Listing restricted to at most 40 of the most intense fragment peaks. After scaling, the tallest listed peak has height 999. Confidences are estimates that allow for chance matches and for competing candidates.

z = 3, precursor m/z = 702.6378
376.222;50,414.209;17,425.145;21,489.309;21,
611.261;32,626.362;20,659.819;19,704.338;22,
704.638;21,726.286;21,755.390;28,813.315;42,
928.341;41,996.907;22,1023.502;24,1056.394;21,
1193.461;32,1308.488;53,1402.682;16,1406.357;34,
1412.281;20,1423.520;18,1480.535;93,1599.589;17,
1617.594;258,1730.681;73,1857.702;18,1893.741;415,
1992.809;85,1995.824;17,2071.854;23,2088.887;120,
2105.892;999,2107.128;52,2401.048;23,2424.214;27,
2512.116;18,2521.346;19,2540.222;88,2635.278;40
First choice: LVYLHGDDHQDSDEFC[Carbamidomethyl]R
Reliability: 99%
Alternatives: none
Formula: C89H128N26O32S
Calculated monoisotopic mass: 2104.8909 Da
Error: +0.3 ppm
Bond coverage: 13 of 16
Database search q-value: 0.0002
Taxon: Mus musculus
Precursor neutral mass: 2104.892 Da
Peptide ends: one end was not made by the enzyme
Order not shown by the fragments: E14-R17
Marked peaks: 376.22 [b3], 414.21 [internal YLH], 489.31 [b4], 611.26 [y4], 626.36 [b5], 726.29 [y5], 813.32 [y6], 928.34 [y7], 996.91 [y16++], 1056.39 [y8], 1193.46 [y9], 1308.49 [y10], 1423.52 [y11], 1480.54 [y12], 1599.59 [y13-H2O], 1617.59 [y13], 1730.68 [y14], 1893.74 [y15], 1992.81 [y16], 2105.89 [precursor]

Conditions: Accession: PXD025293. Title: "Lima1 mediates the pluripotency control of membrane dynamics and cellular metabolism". Sampled organism(s): Mus musculus. Sample conditions: treatment: proximity-dependent biotinylation of Lima1 interactors; extract: anti-biotin antibody enrichment of biotinylated peptides. The enzyme used for digestion was trypsin. Tandem mass spectra were obtained on timsTOF Pro. The software merged each recognised isotope cluster into one peak at charge 1.